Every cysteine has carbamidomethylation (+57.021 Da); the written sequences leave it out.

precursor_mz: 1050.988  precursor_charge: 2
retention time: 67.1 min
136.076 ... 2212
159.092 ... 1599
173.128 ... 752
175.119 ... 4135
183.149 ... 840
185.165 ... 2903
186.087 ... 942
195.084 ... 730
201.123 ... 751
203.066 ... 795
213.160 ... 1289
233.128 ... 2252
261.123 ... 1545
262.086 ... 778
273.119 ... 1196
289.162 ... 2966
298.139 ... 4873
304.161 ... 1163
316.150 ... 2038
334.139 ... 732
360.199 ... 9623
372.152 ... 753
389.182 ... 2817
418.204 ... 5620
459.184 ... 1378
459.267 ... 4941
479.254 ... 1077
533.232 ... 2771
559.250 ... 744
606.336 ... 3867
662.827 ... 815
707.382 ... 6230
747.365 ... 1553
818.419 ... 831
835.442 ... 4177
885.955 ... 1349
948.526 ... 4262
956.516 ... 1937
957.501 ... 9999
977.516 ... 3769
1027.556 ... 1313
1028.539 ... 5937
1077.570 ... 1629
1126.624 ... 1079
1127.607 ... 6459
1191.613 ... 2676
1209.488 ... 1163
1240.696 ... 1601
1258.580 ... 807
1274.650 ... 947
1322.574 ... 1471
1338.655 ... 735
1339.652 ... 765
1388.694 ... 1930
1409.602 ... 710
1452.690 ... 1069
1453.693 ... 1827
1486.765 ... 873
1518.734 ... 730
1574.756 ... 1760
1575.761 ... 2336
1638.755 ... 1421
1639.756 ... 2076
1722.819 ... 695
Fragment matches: y3 = 360.199, y6 = 707.382, y4 = 459.267, b3-H2O = 298.139, y8 = 948.526, y7 = 835.442, y1 = 175.119, y5 = 606.336, y2 = 289.162, y10 = 1191.613, y14-CH4SO M+1 = 1575.761, y14 M+1 = 1639.756, b3 = 316.150, y12-CH4SO = 1388.694, y12 M+1 = 1453.693, y14-CH4SO = 1574.756, y9 = 1077.570, y14 = 1638.755, y12 = 1452.690, y11-CH4SO = 1274.650, y7-NH3 = 818.419, b2 = 203.066, y11 M+1 = 1339.652, y11 = 1338.655, FGE internal = 334.139
Candidate peptides:
#1 DSIFGENM[Oxidation]NELQTFVANR (prob. 99%)
Chemical formula: C89H137N25O32S
Theoretical neutral mass: 2099.9582 Da
Backbone bonds with an ion: 15 of 17
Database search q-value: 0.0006
Order not shown by the fragments: D1-S2, G5-E6
Looks chimeric with: KEWNGM[Oxidation]MGELLSGQADM[Oxidation]IVAPLTINNER (3+), giving y2 = 304.161, y3 = 418.204, y8 = 956.516, y9 = 1027.556, y10 = 1126.624

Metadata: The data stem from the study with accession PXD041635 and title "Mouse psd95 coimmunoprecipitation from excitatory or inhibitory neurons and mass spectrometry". Organism(s): Mus musculus. GFP nanobody immunoisolation; DTT reduction, IAA alkylation, TCA/acetone precipitation, trypsin/LysC digestion, HLB desalting; 20% of peptides analysed by nano-LC-MS/MS on a Q Exactive Plus with an 85 min gradient. Experimental condition: genotype: PSD95-GFP knock-in, Cre in CaMKII excitatory neurons; neuron type: excitatory; extract: GFP nanobody pull-down of PSD95 complexes. The protein sample was treated with trypsin for digestion. Tandem mass spectra were obtained by HCD.